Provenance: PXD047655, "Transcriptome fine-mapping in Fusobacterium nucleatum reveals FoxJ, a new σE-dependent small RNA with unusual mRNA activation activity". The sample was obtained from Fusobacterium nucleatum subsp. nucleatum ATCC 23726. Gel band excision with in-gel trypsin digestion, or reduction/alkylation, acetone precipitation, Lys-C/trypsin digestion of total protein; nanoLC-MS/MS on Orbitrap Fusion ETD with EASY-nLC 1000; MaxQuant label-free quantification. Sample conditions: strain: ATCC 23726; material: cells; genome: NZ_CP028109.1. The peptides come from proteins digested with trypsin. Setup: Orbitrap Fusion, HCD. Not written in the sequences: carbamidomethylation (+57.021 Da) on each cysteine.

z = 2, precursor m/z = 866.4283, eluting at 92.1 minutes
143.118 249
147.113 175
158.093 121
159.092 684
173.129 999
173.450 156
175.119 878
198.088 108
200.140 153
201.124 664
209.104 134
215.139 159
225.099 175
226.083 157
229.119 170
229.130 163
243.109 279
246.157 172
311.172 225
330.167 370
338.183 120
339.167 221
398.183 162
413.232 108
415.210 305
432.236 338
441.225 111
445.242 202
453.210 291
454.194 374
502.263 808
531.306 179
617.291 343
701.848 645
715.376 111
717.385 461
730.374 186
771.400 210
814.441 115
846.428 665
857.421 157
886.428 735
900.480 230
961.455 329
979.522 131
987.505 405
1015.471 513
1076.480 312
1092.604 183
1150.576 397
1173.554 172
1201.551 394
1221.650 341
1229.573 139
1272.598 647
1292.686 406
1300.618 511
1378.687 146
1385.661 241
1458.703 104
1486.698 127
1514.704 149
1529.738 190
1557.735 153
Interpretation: SIELGRDDEWVWAR
How sure: 99%
Elemental formula: C77H114N22O24 | Calculated monoisotopic mass: 1730.8376 Da | Share of listed intensity explained: 57% | Protein: Tetratricopeptide repeat protein (HMPREF0397_0477, D5RB92) | Position in protein: 670-683 | Protein's organism: Fusobacterium nucleatum | Precursor neutral mass: 1730.842 Da | Residues whose order the peaks leave open: S1-I2, L4-R6
Fragment annotation: 175.12: y1+, 246.16: y2+, 432.24: y3+, 531.31: y4+, 717.39: y5+, 846.43: y6+, 961.46: y7+, 1076.48: y8+, 701.85: y11++, 201.12: b2+, 330.17: b3+, 771.40: b7+, 886.43: b8+, 1015.47: b9+, 1201.55: b10+, 1300.62: b11+, 1486.70: b12+, 1557.74: b13+, 158.09: y1-NH3+, 229.13: y2-NH3+, 415.21: y3-NH3+, 1385.66: y11-NH3+, 1514.70: y12-NH3+, 173.13: a2+, 1173.55: a10+, 1458.70: a12+, 1529.74: a13+, 857.42: prec-H2O++, 159.09: imm W